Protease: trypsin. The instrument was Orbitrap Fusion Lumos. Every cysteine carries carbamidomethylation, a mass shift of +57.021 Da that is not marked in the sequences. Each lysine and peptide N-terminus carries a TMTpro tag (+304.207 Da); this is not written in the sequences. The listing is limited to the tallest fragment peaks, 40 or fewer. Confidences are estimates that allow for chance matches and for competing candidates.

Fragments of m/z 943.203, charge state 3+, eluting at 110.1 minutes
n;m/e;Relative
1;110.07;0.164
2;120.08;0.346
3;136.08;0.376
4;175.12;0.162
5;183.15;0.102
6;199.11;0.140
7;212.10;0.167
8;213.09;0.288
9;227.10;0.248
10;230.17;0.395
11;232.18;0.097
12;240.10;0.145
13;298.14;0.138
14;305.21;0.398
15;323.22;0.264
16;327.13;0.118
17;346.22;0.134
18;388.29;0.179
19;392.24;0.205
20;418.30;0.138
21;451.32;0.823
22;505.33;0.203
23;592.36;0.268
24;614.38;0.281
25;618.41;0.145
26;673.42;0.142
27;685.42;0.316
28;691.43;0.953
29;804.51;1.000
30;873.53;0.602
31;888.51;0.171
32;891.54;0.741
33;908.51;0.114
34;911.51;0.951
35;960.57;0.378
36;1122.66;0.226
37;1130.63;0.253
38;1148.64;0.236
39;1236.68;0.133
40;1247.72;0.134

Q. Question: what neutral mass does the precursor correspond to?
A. 2826.587 Da = 3 × (m/z − 1.00728).

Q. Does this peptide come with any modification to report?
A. No, none to report.

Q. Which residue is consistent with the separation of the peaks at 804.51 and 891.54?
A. Difference 87.03, in line with serine (S) (residue mass 87.03).

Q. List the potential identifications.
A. SLSVLSSSTVIVNPDIPEAYK (prob. 99%)

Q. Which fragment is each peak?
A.
immonium Y	136.08
PE-28 internal	199.11
NP internal	212.10
PD internal	213.09
PE internal	227.10
PEA internal	298.14
whole tag	305.21
NPD internal	327.13
b1	392.24
y1	451.32
b2	505.33
b3	592.36
y2	614.38
b4-18	673.42
y3	685.42
b4	691.43
b5	804.51
b6-18	873.53
b6	891.54
y5	911.51
b7-18	960.57
b9-18	1148.64
y8	1236.68
b10-18	1247.72

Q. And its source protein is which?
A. Replication protein A 70 kDa DNA-binding subunit (Rpa1, Q8VEE4), residues 399 to 419.

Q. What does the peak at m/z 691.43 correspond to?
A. The peak at m/z 691.43 is the ion b4, which here means the first 4 residues (SLSV), charge 1+.